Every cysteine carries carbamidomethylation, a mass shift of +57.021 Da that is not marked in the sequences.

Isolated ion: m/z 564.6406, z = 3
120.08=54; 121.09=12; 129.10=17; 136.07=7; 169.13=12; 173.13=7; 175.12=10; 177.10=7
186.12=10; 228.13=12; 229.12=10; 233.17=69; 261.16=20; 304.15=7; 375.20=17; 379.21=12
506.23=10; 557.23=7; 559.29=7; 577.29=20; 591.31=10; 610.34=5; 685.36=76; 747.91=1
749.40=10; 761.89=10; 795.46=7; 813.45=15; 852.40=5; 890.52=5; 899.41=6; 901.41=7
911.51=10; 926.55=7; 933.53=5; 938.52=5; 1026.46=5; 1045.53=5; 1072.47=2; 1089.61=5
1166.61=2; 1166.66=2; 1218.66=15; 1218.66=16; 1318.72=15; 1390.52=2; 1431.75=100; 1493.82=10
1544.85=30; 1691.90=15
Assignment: FLNVEYLKPGNLER
Est. probability: 0.99
Competing matches: none close
Calculated monoisotopic mass: 1690.9043 Da | Precursor neutral mass: 1690.900 Da | Stretches of unproven order: P9-R14
Ion assignments:
120.08=54 (Imm-F); 121.09=12 (Imm-F M+1); 129.10=17 (?); 136.07=7 (Imm-Y); 169.13=12 (?); 173.13=7 (?); 175.12=10 (?); 177.10=7 (?)
186.12=10 (?); 228.13=12 (int. LN); 229.12=10 (int. VE); 233.17=69 (a2); 261.16=20 (b2); 304.15=7 (?); 375.20=17 (b3); 379.21=12 (?)
506.23=10 (?); 557.23=7 (?); 559.29=7 (?); 577.29=20 (?); 591.31=10 (?); 610.34=5 (?); 685.36=76 (y6); 747.91=1 (?)
749.40=10 (?); 761.89=10 (?); 795.46=7 (y7-H2O); 813.45=15 (y7); 852.40=5 (?); 890.52=5 (?); 899.41=6 (?); 901.41=7 (?)
911.51=10 (?); 926.55=7 (y8); 933.53=5 (?); 938.52=5 (?); 1026.46=5 (?); 1045.53=5 (?); 1072.47=2 (?); 1089.61=5 (y9)
1166.61=2 (?); 1166.66=2 (?); 1218.66=15 (y10); 1218.66=16 (?); 1318.72=15 (?); 1390.52=2 (?); 1431.75=100 (y12); 1493.82=10 (?)
1544.85=30 (y13); 1691.90=15 (?)

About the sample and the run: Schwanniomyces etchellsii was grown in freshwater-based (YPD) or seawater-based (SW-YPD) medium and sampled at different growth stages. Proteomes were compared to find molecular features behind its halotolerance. Conditions of this sample: organism: Schwanniomyces etchellsii; strain: CECT 11406; material: yeast cells. Cleavage enzyme: trypsin. The instrument was TripleTOF 6600+.